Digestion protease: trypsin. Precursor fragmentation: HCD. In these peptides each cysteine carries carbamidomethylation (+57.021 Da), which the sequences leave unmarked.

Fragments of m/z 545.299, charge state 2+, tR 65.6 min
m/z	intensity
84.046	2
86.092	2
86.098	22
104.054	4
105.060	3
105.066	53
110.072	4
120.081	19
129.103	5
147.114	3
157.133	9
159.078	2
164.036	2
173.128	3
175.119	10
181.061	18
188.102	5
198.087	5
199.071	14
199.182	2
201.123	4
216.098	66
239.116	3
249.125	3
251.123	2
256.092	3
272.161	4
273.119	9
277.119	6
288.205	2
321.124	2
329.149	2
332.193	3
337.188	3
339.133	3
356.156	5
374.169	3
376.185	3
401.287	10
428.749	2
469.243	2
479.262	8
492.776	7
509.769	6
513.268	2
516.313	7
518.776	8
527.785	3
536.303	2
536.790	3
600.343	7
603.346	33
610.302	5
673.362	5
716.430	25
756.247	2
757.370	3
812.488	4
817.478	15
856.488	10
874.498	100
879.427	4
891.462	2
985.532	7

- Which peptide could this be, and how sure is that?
  #1 SQGTLSDLLR - very high

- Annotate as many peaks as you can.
  y8 at 874.50, b2 at 216.10, y5 at 603.35, y6 at 716.43, immonium L/I at 86.10, y7 at 817.48, b2-NH3 at 199.07, y1 at 175.12, y3 at 401.29, y8-H2O at 856.49, b3 at 273.12, y9-NH3 at 985.53, y4 at 516.31, y9-H2O++ at 492.78, b2-H2O at 198.09, a2 at 188.10, b4-H2O at 356.16, int(LS) at 201.12, int(GTL) at 272.16, precursor-NH3++ at 536.79, int(LS-CO) at 173.13, b3-NH3 at 256.09, b4 at 374.17, y2 at 288.21, y8-H2O++ at 428.75, b5-H2O at 469.24